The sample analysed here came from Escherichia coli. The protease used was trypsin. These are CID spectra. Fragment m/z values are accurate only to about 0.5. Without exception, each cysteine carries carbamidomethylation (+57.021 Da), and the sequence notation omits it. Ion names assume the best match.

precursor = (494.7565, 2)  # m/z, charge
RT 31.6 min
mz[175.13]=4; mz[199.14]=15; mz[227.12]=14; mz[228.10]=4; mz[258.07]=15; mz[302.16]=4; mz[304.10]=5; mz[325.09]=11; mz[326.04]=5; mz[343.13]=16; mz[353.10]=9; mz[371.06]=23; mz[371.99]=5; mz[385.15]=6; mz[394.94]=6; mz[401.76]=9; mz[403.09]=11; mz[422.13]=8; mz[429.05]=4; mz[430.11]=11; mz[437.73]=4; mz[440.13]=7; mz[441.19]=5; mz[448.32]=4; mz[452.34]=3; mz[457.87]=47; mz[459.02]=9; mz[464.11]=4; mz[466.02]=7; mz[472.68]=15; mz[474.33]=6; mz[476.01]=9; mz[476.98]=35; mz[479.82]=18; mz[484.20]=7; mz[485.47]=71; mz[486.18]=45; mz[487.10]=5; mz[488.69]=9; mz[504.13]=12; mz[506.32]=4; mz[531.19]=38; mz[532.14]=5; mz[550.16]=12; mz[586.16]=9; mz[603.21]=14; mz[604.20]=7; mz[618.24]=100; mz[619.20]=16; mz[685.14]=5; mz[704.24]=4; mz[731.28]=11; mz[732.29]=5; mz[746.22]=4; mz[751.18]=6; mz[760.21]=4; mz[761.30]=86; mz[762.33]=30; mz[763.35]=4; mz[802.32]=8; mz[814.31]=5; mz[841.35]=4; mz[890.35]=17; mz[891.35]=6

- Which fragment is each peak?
  175.13 = y(1) +R, 304.10 = y(2) +E, 403.09 = y(3) +V, 531.19 = y(5) +GA, 618.24 = y(6) +S, 731.28 = y(7) +I, 802.32 = y(8) +A, 401.76 = y(8)^2, 258.07 = b(3) +ADA, 371.06 = b(4) +I, 586.16 = b(7) +SGA, 685.14 = b(8) +V, 814.31 = b(9) +E, 385.15 = y(3)-H2O, 353.10 = b(4)-H2O, 440.13 = b(5)-H2O, 343.13 = a(4), 430.11 = a(5), 485.47 = prec-H2O^2, 371.99 = b(4) isotope, 532.14 = y(5) isotope, 619.20 = y(6) isotope, 732.29 = y(7) isotope

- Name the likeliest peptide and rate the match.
  ADAISGAVER, 99%

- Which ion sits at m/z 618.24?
  Peak at m/z 618.24, assigned y(6): the last 6 residues (SGAVER), charge 1+.